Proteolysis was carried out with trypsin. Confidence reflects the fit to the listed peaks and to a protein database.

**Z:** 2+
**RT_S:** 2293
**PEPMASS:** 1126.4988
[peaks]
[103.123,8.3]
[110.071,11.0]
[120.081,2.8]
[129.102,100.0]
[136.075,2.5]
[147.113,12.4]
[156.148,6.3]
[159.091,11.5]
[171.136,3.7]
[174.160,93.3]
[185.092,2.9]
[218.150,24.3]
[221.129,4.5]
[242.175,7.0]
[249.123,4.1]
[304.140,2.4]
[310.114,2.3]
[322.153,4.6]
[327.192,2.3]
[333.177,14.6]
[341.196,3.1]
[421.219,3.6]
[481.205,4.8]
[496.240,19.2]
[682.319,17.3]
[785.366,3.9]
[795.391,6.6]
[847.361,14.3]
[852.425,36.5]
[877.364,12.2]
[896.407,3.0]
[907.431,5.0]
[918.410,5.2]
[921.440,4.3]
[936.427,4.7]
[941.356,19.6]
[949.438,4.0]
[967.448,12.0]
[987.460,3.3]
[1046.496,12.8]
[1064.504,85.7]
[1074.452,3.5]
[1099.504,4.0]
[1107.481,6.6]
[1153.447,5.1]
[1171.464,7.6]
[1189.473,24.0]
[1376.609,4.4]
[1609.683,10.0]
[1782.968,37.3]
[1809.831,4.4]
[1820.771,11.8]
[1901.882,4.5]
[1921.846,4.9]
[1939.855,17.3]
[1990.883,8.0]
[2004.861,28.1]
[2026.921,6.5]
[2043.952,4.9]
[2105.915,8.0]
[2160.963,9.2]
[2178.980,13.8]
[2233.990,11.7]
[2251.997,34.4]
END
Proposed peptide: FTPSHGWM[Oxidation]NDPNGLWYDAK
Confidence: 95%
Chemical formula: C103H138N26O30S
Precursor mass error: +1.7 ppm
Intensity explained: 41%
Cleavages seen: 9 of 18
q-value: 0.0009
Order not shown by the fragments: F1-T2, P3-N9, P11-N12, G13-L14
Interpreted peaks: 110.071 [imm H] | 120.081 [imm F] | 129.102 [y1-H2O] | 136.075 [imm Y] | 147.113 [y1] | 159.091 [imm W] | 218.150 [y2] | 221.129 [a2] | 249.123 [b2] | 304.140 [int PSH-H2O] | 322.153 [int PSH] | 333.177 [y3] | 496.240 [y4] | 682.319 [y5] | 852.425 [y7] | 896.407 [b8-CH4SO] | 949.438 [y8-NH3] | 1046.496 [y9-NH3] | 1074.452 [b9] | 1171.464 [b10-H2O] | 1189.473 [b10] | 2251.997 [parent]